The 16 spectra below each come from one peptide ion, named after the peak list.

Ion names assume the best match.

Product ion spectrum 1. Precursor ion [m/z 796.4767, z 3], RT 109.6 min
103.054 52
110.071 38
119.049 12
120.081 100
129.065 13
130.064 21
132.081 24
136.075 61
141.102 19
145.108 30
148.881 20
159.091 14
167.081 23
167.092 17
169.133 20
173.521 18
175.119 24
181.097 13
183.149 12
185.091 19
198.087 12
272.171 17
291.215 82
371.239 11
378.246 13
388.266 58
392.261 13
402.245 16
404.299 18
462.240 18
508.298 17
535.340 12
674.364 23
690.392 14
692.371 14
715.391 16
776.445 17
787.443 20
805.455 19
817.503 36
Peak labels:
175.119,y1
272.171,y2
371.239,y3
508.298,y4
817.503,y7
692.371,b5
805.455,b6
674.364,b5-H2O
787.443,b6-H2O
110.071,H immonium
136.075,Y immonium
145.108,tag ion
Sequences that fit:
- (itraq4)-VPSYTLILPSLELPVLHVPR: 90%
Explained intensity: 31% | Bonds covered: 7 of 19 | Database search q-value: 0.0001

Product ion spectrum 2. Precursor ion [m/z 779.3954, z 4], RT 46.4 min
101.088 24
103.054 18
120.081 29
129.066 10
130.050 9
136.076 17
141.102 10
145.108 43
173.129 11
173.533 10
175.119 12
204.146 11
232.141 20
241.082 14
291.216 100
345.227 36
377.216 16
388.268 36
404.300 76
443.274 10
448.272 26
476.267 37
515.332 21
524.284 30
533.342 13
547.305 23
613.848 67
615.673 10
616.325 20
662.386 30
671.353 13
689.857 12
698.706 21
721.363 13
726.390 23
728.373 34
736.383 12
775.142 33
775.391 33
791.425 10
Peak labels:
291.216,y1
404.300,y2
533.342,y3
662.386,y4
791.425,y5
613.848,y7^2+
698.706,y13^3+
232.141,b1
345.227,b2
476.267,b3
547.305,b4
775.391,b16^3+
515.332,y3-H2O
616.325,b5-H2O
204.146,a1
448.272,a3
775.142,precursor-NH3^4+
136.076,Y immonium
145.108,tag ion
Sequences that fit:
- (itraq4)-SLMASEEEYSTK(itraq4)EDK(itraq4)YEEEIK(itraq4): 99%
Explained intensity: 64% | Bonds covered: 11 of 20 | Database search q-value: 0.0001

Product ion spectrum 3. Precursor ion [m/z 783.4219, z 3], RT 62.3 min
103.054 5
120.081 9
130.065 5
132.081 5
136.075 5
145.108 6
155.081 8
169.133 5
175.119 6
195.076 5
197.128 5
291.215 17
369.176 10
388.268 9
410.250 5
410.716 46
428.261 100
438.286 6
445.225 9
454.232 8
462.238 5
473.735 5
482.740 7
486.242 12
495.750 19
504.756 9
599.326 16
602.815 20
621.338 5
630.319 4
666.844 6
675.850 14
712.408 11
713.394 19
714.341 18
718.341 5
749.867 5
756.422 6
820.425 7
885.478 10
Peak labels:
175.119,y1
428.261,y4
713.394,y7
885.478,y9
820.425,b5
410.716,b5^2+
454.232,b6^2+
504.756,b7^2+
675.850,b10^2+
410.250,y4-H2O
445.225,b6-H2O^2+
495.750,b7-H2O^2+
602.815,b9-H2O^2+
666.844,b10-H2O^2+
169.133,PV-CO internal
197.128,PV internal
369.176,DPVG internal
145.108,tag ion
Sequences that fit:
- (itraq4)-K(itraq4)AC(cam)GDSTLTQITAGLDPVGR: 90%
Explained intensity: 64% | Bonds covered: 8 of 19 | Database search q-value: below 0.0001

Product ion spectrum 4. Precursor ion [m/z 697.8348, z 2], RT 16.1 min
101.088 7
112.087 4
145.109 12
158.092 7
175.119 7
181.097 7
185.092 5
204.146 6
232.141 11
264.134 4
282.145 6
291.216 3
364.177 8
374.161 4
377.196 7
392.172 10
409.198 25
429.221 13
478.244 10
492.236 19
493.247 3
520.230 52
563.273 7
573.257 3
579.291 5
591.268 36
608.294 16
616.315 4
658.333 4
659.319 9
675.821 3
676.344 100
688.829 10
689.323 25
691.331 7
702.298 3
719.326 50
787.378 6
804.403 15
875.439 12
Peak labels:
175.119,y1
377.196,y3
478.244,y4
579.291,y5
676.344,y6
804.403,y7
875.439,y8
232.141,b1
392.172,b2
520.230,b3
591.268,b4
719.326,b5
158.092,y1-NH3
658.333,y6-H2O
659.319,y6-NH3
787.378,y7-NH3
429.221,y8-H2O^2+
493.247,y9-H2O^2+
374.161,b2-H2O
573.257,b4-H2O
702.298,b5-NH3
204.146,a1
364.177,a2
492.236,a3
563.273,a4
691.331,a5
688.829,precursor-H2O^2+
689.323,precursor-NH3^2+
112.087,R-NH3 immonium
145.109,tag ion
Sequences that fit:
- (itraq4)-SC(cam)QAQPTTMAR: 99%
Explained intensity: 85% | Bonds covered: 9 of 10 | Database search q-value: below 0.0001

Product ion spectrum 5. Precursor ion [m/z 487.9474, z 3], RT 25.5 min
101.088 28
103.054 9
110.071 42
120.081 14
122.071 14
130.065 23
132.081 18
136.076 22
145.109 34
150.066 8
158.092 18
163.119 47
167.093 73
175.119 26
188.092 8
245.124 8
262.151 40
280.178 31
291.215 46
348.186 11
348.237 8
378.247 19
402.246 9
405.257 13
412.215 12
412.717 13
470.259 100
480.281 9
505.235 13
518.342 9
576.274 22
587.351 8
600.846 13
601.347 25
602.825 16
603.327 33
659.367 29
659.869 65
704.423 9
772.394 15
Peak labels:
175.119,y1
262.151,y2
505.235,y5
576.274,y6
772.394,y8
602.825,y11^2+
600.846,b10^2+
158.092,y1-NH3
245.124,y2-NH3
136.076,Y immonium
145.109,tag ion
Sequences that fit:
- (itraq4)-IIYRPVAGGESR: 99%
Explained intensity: 24% | Bonds covered: 6 of 11 | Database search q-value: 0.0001

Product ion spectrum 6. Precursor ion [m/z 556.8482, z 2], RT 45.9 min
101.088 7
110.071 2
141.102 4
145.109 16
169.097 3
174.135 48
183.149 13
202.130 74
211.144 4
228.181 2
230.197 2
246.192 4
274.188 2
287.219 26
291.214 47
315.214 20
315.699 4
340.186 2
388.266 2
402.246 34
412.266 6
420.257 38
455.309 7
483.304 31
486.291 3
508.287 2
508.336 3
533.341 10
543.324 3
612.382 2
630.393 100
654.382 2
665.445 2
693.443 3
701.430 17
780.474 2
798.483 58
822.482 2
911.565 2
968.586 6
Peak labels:
291.214,y1
420.257,y2
533.341,y3
630.393,y4
315.699,y4^2+
701.430,y5
798.483,y6
911.565,y7
202.130,b1
315.214,b2
412.266,b3
483.304,b4
693.443,b6
822.482,b7
274.188,y1-NH3
402.246,y2-H2O
612.382,y4-H2O
780.474,y6-H2O
174.135,a1
287.219,a2
455.309,a4
665.445,a6
141.102,PA-CO internal
169.097,PA internal
183.149,LP-CO internal
211.144,LP internal
340.186,PIE internal
145.109,tag ion
Sequences that fit:
- (itraq4)-GLPAPIEK(itraq4): 99%
Explained intensity: 94% | Bonds covered: 7 of 7 | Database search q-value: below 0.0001

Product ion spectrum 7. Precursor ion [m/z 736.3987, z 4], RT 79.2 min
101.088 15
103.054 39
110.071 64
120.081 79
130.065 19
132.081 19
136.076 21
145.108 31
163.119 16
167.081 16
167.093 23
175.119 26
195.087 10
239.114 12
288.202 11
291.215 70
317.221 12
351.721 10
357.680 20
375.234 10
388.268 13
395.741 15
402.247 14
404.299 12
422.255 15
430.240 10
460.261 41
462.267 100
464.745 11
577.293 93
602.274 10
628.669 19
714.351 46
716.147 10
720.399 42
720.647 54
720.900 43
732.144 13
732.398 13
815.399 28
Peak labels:
175.119,y1
288.202,y2
375.234,y3
462.267,y4
577.293,y5
714.351,y6
357.680,y6^2+
815.399,y7
464.745,y8^2+
395.741,b4^2+
460.261,b5^2+
720.399,precursor-CH4SO^4+
732.144,precursor-NH3^4+
239.114,TH internal
110.071,H immonium
136.076,Y immonium
145.108,tag ion
720.647,precursor-CH4SO^4+ M+1
720.900,precursor-CH4SO^4+ M+2
732.398,precursor-NH3^4+ M+1
Sequences that fit:
- (itraq4)-K(itraq4)MLEEIM(ox)K(itraq4)YEASILTHDSSIR: 98%
Explained intensity: 62% | Bonds covered: 10 of 20 | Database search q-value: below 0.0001

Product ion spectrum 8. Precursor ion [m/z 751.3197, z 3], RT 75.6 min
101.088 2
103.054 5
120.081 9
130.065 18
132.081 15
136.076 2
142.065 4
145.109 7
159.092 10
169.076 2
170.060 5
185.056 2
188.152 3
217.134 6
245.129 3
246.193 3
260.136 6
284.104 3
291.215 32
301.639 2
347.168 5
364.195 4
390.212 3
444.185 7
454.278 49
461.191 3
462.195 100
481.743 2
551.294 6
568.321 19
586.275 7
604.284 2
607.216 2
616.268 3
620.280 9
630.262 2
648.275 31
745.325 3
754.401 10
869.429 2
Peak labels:
291.215,y1
454.278,y2
568.321,y3
754.401,y4
869.429,y5
260.136,b1
347.168,b2
462.195,b3
648.275,b4
745.325,b5
551.294,y3-NH3
444.185,b3-H2O
630.262,b4-H2O
620.280,a4
217.134,PF-CO internal
245.129,PF internal
607.216,PFC(cam)SD internal
120.081,F immonium
136.076,Y immonium
159.092,W immonium
145.109,tag ion
Sequences that fit:
- (itraq4)-DSDWPFC(cam)SDEDWNYK(itraq4): 99%
Explained intensity: 78% | Bonds covered: 10 of 14 | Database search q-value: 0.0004

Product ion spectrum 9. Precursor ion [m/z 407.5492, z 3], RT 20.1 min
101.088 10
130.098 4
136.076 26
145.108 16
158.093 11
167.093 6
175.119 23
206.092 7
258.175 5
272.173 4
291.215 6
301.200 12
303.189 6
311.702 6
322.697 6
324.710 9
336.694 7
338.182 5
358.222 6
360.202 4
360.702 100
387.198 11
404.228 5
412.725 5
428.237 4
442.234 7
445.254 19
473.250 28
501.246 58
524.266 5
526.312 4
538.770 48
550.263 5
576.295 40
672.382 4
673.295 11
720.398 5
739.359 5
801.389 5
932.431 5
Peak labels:
175.119,y1
338.182,y2
501.246,y3
673.295,y5
473.250,y6^2+
303.189,b3^2+
720.398,b4
360.702,b4^2+
442.234,b5^2+
158.093,y1-NH3
445.254,K(itraq4)GD internal
136.076,Y immonium
145.108,tag ion
Sequences that fit:
- (itraq4)-MK(itraq4)GDYYR: 99%
Explained intensity: 57% | Bonds covered: 6 of 6 | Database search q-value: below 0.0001

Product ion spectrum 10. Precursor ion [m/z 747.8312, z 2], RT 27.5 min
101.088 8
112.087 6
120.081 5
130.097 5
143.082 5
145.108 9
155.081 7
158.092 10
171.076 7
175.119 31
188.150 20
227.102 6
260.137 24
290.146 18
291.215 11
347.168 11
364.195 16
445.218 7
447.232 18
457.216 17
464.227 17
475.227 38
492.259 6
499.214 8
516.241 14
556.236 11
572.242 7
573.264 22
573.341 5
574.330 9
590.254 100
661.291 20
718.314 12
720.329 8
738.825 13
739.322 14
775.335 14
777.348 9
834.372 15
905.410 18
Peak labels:
175.119,y1
290.146,y2
516.241,y4
573.264,y5
720.329,y6
777.348,y7
834.372,y8
905.410,y9
260.137,b1
347.168,b2
475.227,b3
590.254,b4
661.291,b5
718.314,b6
775.335,b7
158.092,y1-NH3
499.214,y4-NH3
556.236,y5-NH3
457.216,b3-H2O
572.242,b4-H2O
447.232,a3
738.825,precursor-H2O^2+
739.322,precursor-NH3^2+
155.081,GP internal
227.102,PE internal
112.087,R-NH3 immonium
120.081,F immonium
145.108,tag ion
Sequences that fit:
- (itraq4)-DSQDAGGFGPEDR: 99%
Explained intensity: 81% | Bonds covered: 11 of 12 | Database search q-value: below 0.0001

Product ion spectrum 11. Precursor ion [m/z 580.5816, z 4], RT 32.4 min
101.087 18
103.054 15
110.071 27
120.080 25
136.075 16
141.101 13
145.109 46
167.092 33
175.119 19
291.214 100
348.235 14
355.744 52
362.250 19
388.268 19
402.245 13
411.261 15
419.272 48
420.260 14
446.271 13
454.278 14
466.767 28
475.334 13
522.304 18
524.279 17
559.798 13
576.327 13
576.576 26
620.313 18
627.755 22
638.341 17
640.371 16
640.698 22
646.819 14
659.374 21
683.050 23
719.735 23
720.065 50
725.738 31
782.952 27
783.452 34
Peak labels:
291.214,y1
355.744,y3^2+
420.260,y4^2+
782.952,y10^2+
522.304,y10^3+
640.371,y14^3+
659.374,y15^3+
683.050,y16^3+
411.261,y4-H2O^2+
638.341,b6-H2O
576.327,precursor-NH3^4+
120.080,F immonium
145.109,tag ion
576.576,precursor-NH3^4+ M+1
783.452,y10^2+ M+1
Sequences that fit:
- (itraq4)-QAGPASVPLRTEEEFK(itraq4)K(itraq4): 90%
Explained intensity: 46% | Bonds covered: 7 of 16 | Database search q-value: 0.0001

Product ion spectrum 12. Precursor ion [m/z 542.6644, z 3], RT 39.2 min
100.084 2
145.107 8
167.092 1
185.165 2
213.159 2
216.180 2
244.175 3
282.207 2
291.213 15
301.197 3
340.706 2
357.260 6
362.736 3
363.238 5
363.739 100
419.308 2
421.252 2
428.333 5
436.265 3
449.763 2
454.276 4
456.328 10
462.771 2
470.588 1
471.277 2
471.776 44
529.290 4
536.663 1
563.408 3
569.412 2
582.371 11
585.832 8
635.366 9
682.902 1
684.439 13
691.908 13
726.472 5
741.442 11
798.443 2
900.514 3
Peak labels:
291.213,y1
563.408,y2
282.207,y2^2+
726.472,y3
363.739,y3^2+
421.252,y4^2+
471.776,y5^2+
529.290,y6^2+
585.832,y7^2+
635.366,y8^2+
691.908,y9^2+
244.175,b1
357.260,b2
456.328,b3
569.412,b4
684.439,b5
900.514,b7
462.771,y5-H2O^2+
682.902,y9-H2O^2+
216.180,a1
428.333,a3
536.663,precursor-H2O^3+
185.165,LV-CO internal
213.159,LV internal
436.265,YK(itraq4) internal
Sequences that fit:
- (itraq4)-VLVLDTDYK(itraq4)K(itraq4): 99%
Explained intensity: 82% | Bonds covered: 9 of 9 | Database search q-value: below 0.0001

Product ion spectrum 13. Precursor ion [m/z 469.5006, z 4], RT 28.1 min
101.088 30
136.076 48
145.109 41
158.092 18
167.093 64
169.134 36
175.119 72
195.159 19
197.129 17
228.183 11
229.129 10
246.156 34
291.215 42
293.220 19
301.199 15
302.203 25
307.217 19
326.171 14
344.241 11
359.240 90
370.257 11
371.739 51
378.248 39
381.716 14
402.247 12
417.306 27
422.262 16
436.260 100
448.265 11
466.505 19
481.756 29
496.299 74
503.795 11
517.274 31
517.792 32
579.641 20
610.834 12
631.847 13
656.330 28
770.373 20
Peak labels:
175.119,y1
246.156,y2
359.240,y3
496.299,y4
656.330,y5
770.373,y6
417.306,b1
307.217,b3^2+
371.739,b4^2+
436.260,b5^2+
517.792,b6^2+
158.092,y1-NH3
229.129,y2-NH3
169.134,PV-CO internal
197.129,PV internal
326.171,PVE internal
136.076,Y immonium
145.109,tag ion
Sequences that fit:
- (itraq4)-K(itraq4)PVEEYANC(cam)HLAR: 99%
Explained intensity: 61% | Bonds covered: 11 of 12 | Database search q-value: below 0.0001

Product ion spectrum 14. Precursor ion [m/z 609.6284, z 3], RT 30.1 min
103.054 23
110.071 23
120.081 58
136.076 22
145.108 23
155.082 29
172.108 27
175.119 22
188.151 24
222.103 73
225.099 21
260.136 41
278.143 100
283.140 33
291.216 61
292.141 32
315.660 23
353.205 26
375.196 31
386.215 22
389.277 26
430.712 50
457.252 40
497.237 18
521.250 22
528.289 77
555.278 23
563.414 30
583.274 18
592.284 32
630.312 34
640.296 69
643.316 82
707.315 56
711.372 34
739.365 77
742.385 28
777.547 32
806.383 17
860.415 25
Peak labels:
175.119,y1
521.250,y5
592.284,y6
707.315,y7
806.383,y8
260.136,b1
583.274,b3
292.141,b3^2+
640.296,b4
739.365,b5
386.215,y4-CH4SO
457.252,y5-CH4SO
528.289,y6-CH4SO
643.316,y7-CH4SO
742.385,y8-CH4SO
555.278,a3
711.372,a5
283.140,PGQ internal
497.237,PGQVD internal
110.071,H immonium
145.108,tag ion
Sequences that fit:
- (itraq4)-DWHGVPGQVDAAM(ox)AGR: 99%
Explained intensity: 52% | Bonds covered: 9 of 15 | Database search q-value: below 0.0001

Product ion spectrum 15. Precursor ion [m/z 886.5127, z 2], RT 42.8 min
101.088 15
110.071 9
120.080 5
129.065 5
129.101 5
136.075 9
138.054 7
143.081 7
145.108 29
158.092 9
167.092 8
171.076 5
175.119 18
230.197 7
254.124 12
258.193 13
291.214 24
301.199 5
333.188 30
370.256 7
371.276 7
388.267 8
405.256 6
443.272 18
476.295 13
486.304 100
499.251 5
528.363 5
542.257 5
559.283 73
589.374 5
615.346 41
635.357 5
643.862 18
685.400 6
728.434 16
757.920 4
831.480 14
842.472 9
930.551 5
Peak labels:
175.119,y1
333.188,y3
559.283,y5
831.480,y6
930.551,y7
643.862,y10^2+
757.920,y12^2+
258.193,b1
371.276,b2
486.304,b3
615.346,b4
728.434,b5
842.472,b6
158.092,y1-NH3
542.257,y5-NH3
230.197,a1
370.256,K(itraq4)P internal
145.108,tag ion
Sequences that fit:
- (itraq4)-IIDELNVK(itraq4)PEGTR: 99%
Explained intensity: 68% | Bonds covered: 10 of 12 | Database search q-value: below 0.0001

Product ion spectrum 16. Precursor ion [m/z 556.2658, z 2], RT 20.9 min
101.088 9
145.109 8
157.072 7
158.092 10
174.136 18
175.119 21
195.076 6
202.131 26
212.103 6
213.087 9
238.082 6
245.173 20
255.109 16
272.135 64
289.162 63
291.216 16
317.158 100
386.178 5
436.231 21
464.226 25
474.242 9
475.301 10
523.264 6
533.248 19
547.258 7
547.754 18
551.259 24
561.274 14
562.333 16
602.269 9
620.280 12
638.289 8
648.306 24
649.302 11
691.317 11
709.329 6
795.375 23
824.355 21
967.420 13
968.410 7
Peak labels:
175.119,y1
289.162,y2
474.242,y4
561.274,y5
648.306,y6
795.375,y7
202.131,b1
317.158,b2
464.226,b3
551.259,b4
638.289,b5
709.329,b6
158.092,y1-NH3
272.135,y2-NH3
386.178,y3-NH3
533.248,b4-H2O
620.280,b5-H2O
691.317,b6-H2O
174.136,a1
436.231,a3
523.264,a4
547.258,precursor-H2O^2+
547.754,precursor-NH3^2+
145.109,tag ion
Sequences that fit:
- (itraq4)-GDFSSANNR: 99%
Explained intensity: 75% | Bonds covered: 8 of 8 | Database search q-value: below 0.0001

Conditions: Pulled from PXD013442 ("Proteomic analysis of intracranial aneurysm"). The sample derives from Homo sapiens. The study examines the proteomic basis of intracranial aneurysm formation, rupture and subsequent cerebral vasospasm. Pooled brain vessel tissue and serum from three patient subgroups with intracranial aneurysm and a control group without cerebrovascular disorder were compared by iTRAQ labelling, with each run holding all four groups. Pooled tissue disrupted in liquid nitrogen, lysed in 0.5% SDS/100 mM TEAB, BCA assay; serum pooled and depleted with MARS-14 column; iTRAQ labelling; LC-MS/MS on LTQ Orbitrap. Proteolysis: trypsin. Spectra were recorded on LTQ Orbitrap using HCD fragmentation.